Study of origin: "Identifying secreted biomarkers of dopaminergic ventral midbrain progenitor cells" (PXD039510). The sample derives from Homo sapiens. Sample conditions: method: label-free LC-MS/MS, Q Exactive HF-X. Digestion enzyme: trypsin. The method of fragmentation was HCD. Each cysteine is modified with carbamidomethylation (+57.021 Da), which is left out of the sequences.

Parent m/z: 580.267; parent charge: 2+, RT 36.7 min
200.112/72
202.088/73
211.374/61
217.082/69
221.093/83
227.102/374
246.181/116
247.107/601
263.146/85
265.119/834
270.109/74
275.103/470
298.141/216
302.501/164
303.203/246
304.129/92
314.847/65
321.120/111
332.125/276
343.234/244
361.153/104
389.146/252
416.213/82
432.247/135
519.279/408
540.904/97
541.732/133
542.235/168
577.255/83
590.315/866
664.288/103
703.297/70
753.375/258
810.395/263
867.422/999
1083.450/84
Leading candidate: EYGGYASEGVK (firm, 99%)
Modified residues: none
Formula: C51H74N12O19
Share of listed intensity explained: 63%
Source protein: Spondin-1 (SPON1, Q9HCB6)
Position in protein: 247-257
Precursor neutral mass: 1158.519 Da
Peptide ends: one end was not made by the enzyme
Residues whose order the peaks leave open: E1-Y2, V10-K11
Peak assignments:
int. SE	217.082
int. YG	221.093
y2	246.181
a2	265.119
b2-H2O	275.103
y3	303.203
b3-H2O	332.125
b4-H2O	389.146
y4	432.247
y5	519.279
y6	590.315
y7	753.375
y8	810.395
y9	867.422